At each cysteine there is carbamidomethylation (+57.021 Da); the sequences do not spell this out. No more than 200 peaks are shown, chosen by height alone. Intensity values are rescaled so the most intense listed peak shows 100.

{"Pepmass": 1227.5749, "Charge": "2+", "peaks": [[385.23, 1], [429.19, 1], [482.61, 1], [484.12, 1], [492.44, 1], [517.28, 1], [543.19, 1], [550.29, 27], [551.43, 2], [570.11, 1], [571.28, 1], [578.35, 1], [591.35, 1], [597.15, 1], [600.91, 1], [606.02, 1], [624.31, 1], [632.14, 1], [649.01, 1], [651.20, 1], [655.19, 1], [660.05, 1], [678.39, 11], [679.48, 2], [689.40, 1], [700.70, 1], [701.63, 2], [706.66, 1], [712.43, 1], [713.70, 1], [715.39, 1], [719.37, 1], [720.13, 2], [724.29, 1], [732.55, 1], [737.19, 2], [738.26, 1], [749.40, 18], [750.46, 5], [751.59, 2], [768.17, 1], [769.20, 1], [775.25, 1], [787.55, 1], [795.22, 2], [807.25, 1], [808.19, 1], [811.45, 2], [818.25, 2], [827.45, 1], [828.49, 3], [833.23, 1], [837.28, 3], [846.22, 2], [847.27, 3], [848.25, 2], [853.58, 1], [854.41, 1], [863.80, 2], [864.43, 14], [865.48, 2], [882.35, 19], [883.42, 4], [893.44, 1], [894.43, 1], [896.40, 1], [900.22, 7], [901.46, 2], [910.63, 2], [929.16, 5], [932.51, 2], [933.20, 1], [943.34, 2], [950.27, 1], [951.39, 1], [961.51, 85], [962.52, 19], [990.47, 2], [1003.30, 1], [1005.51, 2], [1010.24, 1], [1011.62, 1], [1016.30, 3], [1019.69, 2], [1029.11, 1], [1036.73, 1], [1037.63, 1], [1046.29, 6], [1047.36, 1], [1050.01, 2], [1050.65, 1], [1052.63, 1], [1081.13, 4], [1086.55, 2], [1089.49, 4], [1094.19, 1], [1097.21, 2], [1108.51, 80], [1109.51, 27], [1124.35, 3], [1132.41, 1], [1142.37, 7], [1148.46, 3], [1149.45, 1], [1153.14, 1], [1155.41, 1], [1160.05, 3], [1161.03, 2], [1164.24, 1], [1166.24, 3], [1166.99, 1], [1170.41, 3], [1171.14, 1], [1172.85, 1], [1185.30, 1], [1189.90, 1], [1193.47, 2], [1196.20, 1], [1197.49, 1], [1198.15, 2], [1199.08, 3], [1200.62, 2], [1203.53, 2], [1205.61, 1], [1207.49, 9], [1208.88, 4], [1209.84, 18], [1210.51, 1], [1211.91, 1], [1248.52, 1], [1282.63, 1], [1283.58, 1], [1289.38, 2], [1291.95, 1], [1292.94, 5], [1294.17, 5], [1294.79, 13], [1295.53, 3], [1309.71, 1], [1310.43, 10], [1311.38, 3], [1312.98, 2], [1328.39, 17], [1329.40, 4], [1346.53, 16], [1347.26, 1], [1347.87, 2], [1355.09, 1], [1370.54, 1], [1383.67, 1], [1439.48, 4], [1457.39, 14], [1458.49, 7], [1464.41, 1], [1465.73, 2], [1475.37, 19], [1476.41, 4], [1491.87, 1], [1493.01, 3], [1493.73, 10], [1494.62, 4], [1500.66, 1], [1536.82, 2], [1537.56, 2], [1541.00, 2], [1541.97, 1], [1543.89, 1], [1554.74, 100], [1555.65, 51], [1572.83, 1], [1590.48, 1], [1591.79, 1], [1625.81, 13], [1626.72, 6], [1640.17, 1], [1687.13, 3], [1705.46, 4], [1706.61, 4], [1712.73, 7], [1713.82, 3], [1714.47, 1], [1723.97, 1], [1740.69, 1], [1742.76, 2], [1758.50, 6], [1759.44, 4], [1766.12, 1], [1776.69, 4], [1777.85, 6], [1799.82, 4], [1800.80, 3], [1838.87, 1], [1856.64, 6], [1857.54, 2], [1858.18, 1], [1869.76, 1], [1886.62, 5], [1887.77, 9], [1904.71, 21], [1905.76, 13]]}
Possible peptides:
- IYSSFGSSAPYSVFPDAQPFMR - 99%
Modified residues: none
Formula: C114H160N26O33S
Calculated mass: 2453.1362 Da
Matched intensity: 57%
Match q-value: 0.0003
Order not shown by the fragments: I1-Y2, S3-G6, P10-Y11, P19-R22
Peak identities: 550.29 (y_4+), 551.43 (y_4+ M+1), 678.39 (y_5+), 679.48 (y_5+ M+1), 749.40 (y_6+), 750.46 (y_6+ M+1), 811.45 (b_8-H2O+), 864.43 (y_7+), 865.48 (y_7+ M+1), 882.35 (b_9-H2O+), 961.51 (y_8+), 962.52 (y_8+ M+1), 1089.49 (y_20++), 1108.51 (y_9+), 1109.51 (y_9+ M+1), 1207.49 (y_10+), 1294.79 (y_11+), 1346.53 (b_13+), 1493.73 (b_14+), 1494.62 (b_14+ M+1), 1554.74 (y_13+), 1555.65 (y_13+ M+1), 1625.81 (y_14+), 1626.72 (y_14+ M+1), 1712.73 (y_15+), 1713.82 (y_15+ M+1), 1776.69 (b_17+), 1799.82 (y_16+), 1800.80 (y_16+ M+1), 1887.77 (b_18-NH3+)

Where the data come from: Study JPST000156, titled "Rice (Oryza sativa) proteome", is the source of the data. Sample species: Oryza sativa. Experimental condition: material: undifferentiated cultured cells; extract: tryptic digest. Proteolysis was carried out with trypsin. The mass spectrometer was LTQ Orbitrap. Fragment masses are of low resolution, good to about 0.5 m/z.